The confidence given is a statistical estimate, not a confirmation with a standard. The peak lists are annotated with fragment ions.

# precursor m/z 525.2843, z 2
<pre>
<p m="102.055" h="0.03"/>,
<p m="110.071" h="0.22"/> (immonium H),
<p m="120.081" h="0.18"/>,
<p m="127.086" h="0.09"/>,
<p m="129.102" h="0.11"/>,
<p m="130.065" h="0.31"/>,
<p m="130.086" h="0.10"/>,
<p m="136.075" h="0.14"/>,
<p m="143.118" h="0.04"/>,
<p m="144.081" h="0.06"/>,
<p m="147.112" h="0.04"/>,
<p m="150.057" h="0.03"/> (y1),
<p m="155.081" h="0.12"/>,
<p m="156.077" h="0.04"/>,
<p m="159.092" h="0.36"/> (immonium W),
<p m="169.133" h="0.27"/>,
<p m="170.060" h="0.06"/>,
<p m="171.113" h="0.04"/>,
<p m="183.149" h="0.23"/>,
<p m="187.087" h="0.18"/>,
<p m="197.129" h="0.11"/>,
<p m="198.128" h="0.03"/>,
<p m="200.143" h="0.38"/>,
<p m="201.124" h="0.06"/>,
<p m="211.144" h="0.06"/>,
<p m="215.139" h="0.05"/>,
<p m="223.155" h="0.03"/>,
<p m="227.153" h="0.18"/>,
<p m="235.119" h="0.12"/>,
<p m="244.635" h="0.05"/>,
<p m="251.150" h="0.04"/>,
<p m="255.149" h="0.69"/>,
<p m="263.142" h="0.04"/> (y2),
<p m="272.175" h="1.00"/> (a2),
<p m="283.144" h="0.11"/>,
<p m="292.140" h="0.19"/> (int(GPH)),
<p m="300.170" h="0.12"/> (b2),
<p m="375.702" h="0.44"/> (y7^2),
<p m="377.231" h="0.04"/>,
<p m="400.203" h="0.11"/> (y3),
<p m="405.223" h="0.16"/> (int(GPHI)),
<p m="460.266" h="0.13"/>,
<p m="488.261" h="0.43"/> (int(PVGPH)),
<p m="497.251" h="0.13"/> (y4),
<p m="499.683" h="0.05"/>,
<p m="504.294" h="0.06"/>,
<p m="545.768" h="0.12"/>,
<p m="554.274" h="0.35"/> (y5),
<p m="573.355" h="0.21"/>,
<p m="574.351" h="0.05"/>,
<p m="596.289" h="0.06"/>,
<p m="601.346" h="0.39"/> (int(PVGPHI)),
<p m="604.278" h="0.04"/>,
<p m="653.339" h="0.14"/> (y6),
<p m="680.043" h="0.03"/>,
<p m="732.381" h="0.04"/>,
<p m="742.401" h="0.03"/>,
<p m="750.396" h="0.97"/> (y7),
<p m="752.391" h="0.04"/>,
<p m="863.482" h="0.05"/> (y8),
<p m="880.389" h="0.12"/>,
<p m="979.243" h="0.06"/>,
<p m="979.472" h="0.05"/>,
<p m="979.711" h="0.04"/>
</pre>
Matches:
  WLPVGPHIM - 99%
PTMs: none; Chemical formula: C51H76N12O10S; Mass error: +1.2 ppm; Explained intensity: 50%; Cleavages seen: 8 of 8; Source protein: Thiol S-methyltransferase TMT1B (TMT1B, Q6UX53); Position in protein: 231-239; Taxon: Homo sapiens; Measured neutral mass: 1048.554 Da; Stretches of unproven order: none

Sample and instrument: The sample derives from Homo sapiens. The sample: method: Q Exactive, LC-MS/MS. Fragment ions were generated by HCD.